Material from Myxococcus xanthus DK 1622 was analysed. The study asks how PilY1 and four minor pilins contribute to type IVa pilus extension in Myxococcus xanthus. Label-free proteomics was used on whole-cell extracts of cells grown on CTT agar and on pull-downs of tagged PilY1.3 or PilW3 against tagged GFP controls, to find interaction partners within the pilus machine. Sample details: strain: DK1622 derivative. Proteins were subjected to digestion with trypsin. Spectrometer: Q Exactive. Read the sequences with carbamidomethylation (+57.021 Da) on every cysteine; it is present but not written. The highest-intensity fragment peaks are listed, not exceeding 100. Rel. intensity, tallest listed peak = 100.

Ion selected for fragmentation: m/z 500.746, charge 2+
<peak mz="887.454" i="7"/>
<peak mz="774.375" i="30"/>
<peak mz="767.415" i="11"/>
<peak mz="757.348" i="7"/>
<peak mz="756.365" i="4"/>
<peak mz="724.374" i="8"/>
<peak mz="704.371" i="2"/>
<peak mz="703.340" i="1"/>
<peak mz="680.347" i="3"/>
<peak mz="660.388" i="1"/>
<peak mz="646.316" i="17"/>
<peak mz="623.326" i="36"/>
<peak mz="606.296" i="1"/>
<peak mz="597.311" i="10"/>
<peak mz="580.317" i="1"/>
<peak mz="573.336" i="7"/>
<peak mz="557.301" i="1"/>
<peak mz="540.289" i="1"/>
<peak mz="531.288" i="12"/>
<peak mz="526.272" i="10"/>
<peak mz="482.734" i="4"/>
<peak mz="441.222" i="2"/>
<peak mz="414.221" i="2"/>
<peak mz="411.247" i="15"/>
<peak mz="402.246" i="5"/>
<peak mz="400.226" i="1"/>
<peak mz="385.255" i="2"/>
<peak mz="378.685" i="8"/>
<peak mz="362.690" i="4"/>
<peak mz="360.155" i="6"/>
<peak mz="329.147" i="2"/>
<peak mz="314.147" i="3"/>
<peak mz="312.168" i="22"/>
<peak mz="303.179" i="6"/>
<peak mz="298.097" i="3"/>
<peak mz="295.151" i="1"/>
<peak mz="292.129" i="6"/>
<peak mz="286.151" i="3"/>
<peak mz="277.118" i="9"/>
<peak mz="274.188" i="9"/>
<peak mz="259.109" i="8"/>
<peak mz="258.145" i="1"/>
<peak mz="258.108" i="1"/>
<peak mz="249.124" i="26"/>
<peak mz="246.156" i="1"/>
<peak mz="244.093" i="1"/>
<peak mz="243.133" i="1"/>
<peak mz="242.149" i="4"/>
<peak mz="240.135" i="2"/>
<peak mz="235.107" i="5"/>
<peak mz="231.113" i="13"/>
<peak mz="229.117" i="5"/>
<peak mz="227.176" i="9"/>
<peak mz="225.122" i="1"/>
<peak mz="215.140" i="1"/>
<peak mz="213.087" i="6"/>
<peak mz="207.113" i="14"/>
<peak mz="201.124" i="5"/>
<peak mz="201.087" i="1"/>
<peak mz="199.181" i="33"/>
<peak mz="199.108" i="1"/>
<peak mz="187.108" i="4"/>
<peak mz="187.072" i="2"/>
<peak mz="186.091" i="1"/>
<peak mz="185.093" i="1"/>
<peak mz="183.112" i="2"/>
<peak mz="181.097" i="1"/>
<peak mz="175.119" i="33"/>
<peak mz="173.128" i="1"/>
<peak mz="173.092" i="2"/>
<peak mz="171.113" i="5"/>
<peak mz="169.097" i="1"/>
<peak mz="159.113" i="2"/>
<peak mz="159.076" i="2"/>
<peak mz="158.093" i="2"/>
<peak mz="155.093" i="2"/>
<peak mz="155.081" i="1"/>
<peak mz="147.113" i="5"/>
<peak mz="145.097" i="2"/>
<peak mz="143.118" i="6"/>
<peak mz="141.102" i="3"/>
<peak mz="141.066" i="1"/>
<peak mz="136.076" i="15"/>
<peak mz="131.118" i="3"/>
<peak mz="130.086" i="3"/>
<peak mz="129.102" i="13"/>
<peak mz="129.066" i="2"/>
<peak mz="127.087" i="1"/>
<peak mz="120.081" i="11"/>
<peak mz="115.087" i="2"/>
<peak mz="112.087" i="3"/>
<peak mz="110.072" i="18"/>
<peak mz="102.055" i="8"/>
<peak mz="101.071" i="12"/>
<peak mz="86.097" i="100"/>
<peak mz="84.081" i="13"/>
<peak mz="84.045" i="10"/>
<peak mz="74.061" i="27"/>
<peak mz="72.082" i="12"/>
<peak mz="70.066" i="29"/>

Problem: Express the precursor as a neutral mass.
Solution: It comes to 999.477 Da, via (m/z − 1.00728) × 2.

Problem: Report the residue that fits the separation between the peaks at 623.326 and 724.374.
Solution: The spacing comes out at 101.048. That corresponds to threonine (T), residue mass 101.048.

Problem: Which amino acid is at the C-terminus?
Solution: It is arginine (R).

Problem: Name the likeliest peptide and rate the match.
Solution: {"EFTPDVHR": "99%"}

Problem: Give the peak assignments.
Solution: {"Imm-P": 70.066, "Imm-V": 72.082, "Imm-T": 74.061, "Imm-E-H2O": 84.045, "a1+": 102.055, "Imm-H": 110.072, "Imm-R-NH3": 112.087, "Imm-F": 120.081, "y1-NH3+": 158.093, "y1+": 175.119, "a2+": 249.124, "b2-H2O+": 259.109, "b2+": 277.118, "y2-NH3+": 295.151, "y5++": 312.168, "b3-H2O+": 360.155, "y6++": 362.690, "y3+": 411.247, "y4+": 526.272, "y5-NH3+": 606.296, "y5+": 623.326, "y6+": 724.374}
Another precursor seems to contribute: ILQDEVQR [z=2] - b2+ 227.176, y2+ 303.179, y3+ 402.246, y4+ 531.288, y5+ 646.316, y6+ 774.375, y7+ 887.454